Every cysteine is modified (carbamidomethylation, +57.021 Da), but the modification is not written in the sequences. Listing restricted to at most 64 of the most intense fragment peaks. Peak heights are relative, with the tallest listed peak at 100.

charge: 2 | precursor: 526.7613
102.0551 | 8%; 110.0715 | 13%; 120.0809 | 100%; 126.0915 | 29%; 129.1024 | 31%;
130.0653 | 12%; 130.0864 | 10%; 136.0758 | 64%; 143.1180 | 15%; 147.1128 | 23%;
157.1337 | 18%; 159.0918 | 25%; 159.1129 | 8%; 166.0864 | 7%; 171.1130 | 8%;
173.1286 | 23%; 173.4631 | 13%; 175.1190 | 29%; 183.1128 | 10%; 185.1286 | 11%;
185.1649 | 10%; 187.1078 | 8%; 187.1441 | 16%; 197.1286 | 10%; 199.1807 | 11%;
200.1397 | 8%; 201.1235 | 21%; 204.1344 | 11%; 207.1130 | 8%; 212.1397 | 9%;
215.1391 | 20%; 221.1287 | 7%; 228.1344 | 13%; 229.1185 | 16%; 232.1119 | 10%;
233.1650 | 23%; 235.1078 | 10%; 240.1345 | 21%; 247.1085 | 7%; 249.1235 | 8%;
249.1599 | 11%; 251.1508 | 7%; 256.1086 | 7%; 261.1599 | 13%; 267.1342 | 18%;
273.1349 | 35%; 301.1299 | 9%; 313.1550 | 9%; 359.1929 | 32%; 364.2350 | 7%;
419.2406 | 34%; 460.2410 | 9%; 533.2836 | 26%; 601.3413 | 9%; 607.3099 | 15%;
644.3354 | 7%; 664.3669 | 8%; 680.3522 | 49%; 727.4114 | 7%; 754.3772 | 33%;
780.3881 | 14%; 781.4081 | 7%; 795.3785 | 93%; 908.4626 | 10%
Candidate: GSIDFNPFR
Probability correct: 0.99
Calculated monoisotopic mass: 1051.5087 Da
Bond coverage: 6 of 8
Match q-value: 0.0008
Measured neutral mass: 1051.508 Da
Peak labels:
120.0809,imm. F
175.1190,y1
240.1345,b3-18
419.2406,y3
533.2836,y4
680.3522,y5
795.3785,y6
908.4626,y7

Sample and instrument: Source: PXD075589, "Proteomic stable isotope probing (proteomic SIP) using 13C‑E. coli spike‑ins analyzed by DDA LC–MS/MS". Fecal and culture pellets lysed in SDS/DTT with sonication, TCA/acetone precipitation, urea resolubilisation, iodoacetamide alkylation, FASP trypsin digestion, desalting; spike-in mixes analysed by nanoLC-MS/MS (XSelect CSH C18) on Orbitrap Fusion in DDA mode. Sample conditions: organism: mouse gut microbiome with Escherichia coli spike-in; material: feces peptides spiked with E. coli peptides; treatment: 13C-labeled E. coli peptide spike-in; dose: 2 atom% 13C. The proteins underwent trypsin digestion. The mass spectrometer used was Orbitrap Fusion, with HCD as the fragmentation method.